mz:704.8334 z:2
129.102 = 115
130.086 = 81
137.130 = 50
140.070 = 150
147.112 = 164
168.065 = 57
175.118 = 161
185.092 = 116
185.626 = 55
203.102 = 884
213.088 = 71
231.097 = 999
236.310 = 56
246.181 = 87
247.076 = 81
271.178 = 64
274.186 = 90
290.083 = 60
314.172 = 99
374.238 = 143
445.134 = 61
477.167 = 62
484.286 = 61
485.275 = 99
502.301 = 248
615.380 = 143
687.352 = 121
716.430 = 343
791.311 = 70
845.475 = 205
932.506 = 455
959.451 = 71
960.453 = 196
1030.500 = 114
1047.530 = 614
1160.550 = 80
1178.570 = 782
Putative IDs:
- TEMDSETLQQVK: 99%
Modifications: none; Elemental formula: C57H97N15O24S; Precursor error: -2.1 ppm; Cleavages seen: 10 of 11; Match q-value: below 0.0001; Stretches of unproven order: T1-E2
Identified fragments:
  231.10 b2
  203.10 a2
  1178.57 y10
  1047.53 y9
  932.51 y8
  716.43 y6
  502.30 y4
  845.48 y7
  147.11 y1
  615.38 y5
  374.24 y3
  129.10 y1-H2O
  1030.50 y9-NH3
  485.28 y4-NH3
  246.18 y2
  130.09 y1-NH3
  247.08 internal-MD
  1160.55 y10-H2O
  213.09 b2-H2O
  477.17 b4
  484.29 y4-H2O

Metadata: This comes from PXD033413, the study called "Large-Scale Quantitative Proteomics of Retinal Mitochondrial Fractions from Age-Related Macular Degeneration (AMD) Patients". The sample originates from Homo sapiens. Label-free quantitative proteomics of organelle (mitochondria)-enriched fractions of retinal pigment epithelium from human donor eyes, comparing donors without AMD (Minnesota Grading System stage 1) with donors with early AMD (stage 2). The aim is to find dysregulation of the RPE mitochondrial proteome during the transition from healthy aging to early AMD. Sample details: material: retinal pigment epithelium, organelle-enriched fraction; clinical group: no AMD (Minnesota Grading System stage 1). Digestion of the proteins employed trypsin. The spectra were recorded on Orbitrap Fusion Lumos.